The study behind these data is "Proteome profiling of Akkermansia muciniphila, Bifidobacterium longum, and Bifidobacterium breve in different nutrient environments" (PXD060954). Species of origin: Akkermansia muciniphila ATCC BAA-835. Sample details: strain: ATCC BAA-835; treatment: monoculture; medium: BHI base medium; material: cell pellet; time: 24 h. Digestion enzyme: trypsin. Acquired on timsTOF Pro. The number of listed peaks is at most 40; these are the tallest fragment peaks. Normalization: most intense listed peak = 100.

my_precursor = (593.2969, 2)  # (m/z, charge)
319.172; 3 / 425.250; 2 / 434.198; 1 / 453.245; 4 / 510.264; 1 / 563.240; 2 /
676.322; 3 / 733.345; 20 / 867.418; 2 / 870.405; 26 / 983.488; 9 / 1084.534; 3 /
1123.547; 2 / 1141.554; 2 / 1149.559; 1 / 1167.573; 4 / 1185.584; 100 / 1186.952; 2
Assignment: TTIHGLEDGSR (confidence 0.99)
Formula: C48H80N16O19
Calculated mass: 1184.5786 Da
Precursor mass error: +0.6 ppm
Source protein: Outer membrane protein beta-barrel domain-containing protein (Amuc_1687, B2UM61)
Location: 157-167
Precursor neutral mass: 1184.579 Da
Peak identities: y3 (319.172) | a4 (425.250) | y4 (434.198) | b4 (453.245) | b5 (510.264) | y5 (563.240) | y6 (676.322) | y7 (733.345) | b8 (867.418) | y8 (870.405) | y9 (983.488) | y10 (1084.534) | p (1185.584)